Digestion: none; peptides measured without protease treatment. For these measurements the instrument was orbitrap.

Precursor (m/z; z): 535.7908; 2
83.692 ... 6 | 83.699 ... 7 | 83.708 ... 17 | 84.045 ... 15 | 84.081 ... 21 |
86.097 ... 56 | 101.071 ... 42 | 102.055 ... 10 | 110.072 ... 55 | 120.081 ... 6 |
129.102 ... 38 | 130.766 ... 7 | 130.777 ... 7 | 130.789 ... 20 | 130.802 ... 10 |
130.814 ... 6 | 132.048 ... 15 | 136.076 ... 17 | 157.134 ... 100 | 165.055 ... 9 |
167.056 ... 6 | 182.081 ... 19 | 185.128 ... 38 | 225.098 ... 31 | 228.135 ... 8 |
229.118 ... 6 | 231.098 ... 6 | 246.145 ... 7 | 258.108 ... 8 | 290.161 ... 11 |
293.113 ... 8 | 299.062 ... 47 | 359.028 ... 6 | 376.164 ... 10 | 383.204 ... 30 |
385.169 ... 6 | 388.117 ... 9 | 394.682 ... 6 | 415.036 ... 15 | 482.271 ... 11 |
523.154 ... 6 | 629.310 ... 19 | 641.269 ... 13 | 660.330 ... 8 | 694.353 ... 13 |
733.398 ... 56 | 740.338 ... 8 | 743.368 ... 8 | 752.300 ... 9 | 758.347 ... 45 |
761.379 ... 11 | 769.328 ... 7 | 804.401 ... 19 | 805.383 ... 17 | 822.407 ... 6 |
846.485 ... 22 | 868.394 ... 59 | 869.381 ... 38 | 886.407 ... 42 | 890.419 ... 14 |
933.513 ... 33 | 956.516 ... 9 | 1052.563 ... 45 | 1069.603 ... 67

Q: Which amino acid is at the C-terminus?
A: Y (tyrosine).

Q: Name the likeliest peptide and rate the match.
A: {"HSLPAVRQY": "confident"}

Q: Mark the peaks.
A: y1 +Y = 182.081; y6 = 733.398; y7 +L = 846.485; y8 +S = 933.513; b2 +HS = 225.098; y2-NH3 = 293.113; imm(Q-NH3) = 84.045; imm(L/I) = 86.097; imm(Q) = 101.071; imm(H) = 110.072; imm(Y) = 136.076

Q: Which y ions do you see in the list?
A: y1, y6, y7 and y8.

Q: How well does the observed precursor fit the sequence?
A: By calculation the m/z is 535.7907, which means an error of +0.2 ppm.

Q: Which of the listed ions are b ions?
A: b2.